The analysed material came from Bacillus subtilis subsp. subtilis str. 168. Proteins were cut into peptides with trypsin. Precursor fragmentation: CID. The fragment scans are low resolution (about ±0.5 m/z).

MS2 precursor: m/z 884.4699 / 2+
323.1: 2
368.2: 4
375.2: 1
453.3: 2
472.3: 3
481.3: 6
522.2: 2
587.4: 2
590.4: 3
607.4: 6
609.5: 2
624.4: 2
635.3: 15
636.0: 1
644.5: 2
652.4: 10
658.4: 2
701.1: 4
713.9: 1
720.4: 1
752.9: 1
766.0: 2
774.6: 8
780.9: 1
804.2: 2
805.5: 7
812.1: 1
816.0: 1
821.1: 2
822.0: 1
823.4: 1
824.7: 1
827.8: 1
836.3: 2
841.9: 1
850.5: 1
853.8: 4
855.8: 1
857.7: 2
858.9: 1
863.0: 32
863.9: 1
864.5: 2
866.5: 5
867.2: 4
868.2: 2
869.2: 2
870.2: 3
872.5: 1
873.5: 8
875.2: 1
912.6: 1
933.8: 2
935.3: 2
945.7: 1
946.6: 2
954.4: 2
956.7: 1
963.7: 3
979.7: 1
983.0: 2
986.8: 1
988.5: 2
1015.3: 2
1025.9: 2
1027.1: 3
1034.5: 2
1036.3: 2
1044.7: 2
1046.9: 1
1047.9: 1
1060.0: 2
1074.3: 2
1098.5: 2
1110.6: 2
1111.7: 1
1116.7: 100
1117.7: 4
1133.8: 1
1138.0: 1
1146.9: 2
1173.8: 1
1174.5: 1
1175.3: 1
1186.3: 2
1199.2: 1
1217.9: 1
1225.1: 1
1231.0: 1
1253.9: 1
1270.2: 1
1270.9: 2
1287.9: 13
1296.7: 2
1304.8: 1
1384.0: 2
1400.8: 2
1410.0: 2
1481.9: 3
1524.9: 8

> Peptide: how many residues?
15 residues.

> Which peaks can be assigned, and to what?
368.2 is b(3), 472.3 is y(4), 481.3 is b(4), 624.4 is a(5), 635.3 is b(5)-NH3, 644.5 is y(11)^2, 652.4 is b(5), 658.4 is y(6), 701.1 is y(12)^2, 774.6 is y(13)^2, 805.5 is y(7), 963.7 is b(8), 1116.7 is y(10), 1117.7 is y(10) iso1, 1287.9 is y(11), 1296.7 is b(11), 1524.9 is b(13)

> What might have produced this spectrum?
GYFIK[+43.0058]PTIFADLDPK
Posterior probability: 0.90